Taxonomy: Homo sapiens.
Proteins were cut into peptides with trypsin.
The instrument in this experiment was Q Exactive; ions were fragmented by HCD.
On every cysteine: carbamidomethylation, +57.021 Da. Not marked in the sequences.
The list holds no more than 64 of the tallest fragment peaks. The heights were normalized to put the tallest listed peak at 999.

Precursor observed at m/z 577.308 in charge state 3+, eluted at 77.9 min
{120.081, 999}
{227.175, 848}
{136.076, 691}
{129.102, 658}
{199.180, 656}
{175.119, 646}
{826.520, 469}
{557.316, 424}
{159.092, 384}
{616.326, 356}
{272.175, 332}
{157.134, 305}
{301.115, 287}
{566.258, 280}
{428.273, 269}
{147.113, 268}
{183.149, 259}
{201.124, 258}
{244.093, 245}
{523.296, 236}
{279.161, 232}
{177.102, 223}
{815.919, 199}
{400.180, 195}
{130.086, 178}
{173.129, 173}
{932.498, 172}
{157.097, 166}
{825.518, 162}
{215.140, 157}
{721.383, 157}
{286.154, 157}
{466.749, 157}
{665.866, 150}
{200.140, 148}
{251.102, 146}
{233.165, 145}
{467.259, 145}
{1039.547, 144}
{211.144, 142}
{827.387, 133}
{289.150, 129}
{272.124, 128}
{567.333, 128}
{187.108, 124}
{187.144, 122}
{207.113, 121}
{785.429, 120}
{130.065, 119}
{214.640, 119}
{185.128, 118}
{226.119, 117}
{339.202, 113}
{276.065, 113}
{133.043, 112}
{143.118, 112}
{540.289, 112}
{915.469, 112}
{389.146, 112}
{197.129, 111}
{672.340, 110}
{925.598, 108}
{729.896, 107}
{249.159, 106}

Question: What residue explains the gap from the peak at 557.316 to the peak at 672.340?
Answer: Between the peaks lies a gap of 115.024, matching aspartate (D), for which the residue mass is 115.027.

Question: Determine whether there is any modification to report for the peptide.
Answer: No, none to report.

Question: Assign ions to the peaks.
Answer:
ion	m/z
y1 +R	175.12
y3 +PR	428.27
y3^2	214.64
y4 +E	557.32
y4^2	279.16
y5 +D	672.34
y6 +I	785.43
y7 +F	932.50
y7^2	466.75
y8^2 +L	523.30
y9^2 +W	616.33
y10^2 +V	665.87
y11^2 +Q	729.90
y13^2 +GD	815.92
b2 +VG	157.10
b3 +D	272.12
b4 +Q	400.18
y4-17	540.29
y7-17	915.47
y11-17^2	721.38
a2	129.10
internal DQ	244.09
internal VW	286.15
internal GDQ	301.12
imm F	120.08
imm W	159.09

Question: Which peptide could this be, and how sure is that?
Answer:
- VGDQVWLFIDEPRR 99%

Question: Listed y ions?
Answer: y1, y3, y4, y5, y6, y7, y8, y9, y10, y11 and y13.

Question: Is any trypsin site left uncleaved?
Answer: The sequence shows 1: after R13.

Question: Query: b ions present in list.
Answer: b2, b3 and b4.

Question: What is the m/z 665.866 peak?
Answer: m/z 665.866 is labelled y10^2, which refers to the last 10 residues (VWLFIDEPRR), charge 2+.